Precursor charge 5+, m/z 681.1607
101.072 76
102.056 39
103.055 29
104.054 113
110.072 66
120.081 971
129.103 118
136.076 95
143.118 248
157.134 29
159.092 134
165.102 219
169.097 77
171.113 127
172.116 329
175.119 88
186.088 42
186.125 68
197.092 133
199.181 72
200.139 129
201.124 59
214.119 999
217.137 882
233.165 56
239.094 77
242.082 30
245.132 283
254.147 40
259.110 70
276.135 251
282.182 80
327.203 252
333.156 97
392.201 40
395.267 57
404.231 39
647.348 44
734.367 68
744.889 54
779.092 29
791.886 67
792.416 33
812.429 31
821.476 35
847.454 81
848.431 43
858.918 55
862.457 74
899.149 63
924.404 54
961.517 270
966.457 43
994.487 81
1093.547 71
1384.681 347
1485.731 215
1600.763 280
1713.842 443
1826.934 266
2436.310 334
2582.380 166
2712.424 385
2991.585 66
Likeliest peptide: MIFQGIEFTGERPFKDVLIHGLIRDEQGR, very likely, 90%
Bond coverage: 7 of 28
Source protein: Valine--tRNA ligase (valS, Q05873)
Protein positions: 496-524
Protein's organism: Bacillus subtilis
Precursor neutral mass: 3400.767 Da
Residues whose order the peaks leave open: M1-I2, G5-I6, E7-F8, G10-G28
Fragment matches: 101.07: imm Q, 102.06: imm E, 104.05: imm M, 110.07: imm H, 120.08: imm F, 175.12: y1, 217.14: a2, 245.13: b2, 333.16: int. FQG, 392.20: b3, 779.09: y20 3+, 961.52: y25 3+, 2436.31: y21, 2712.42: y23

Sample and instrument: Sample origin: Bacillus subtilis subsp. subtilis str. 168. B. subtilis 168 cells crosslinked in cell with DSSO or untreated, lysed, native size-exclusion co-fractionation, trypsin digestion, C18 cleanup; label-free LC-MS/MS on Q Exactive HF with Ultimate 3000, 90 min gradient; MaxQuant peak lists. Sample conditions: strain: 168. Peptides were generated by digestion with trypsin.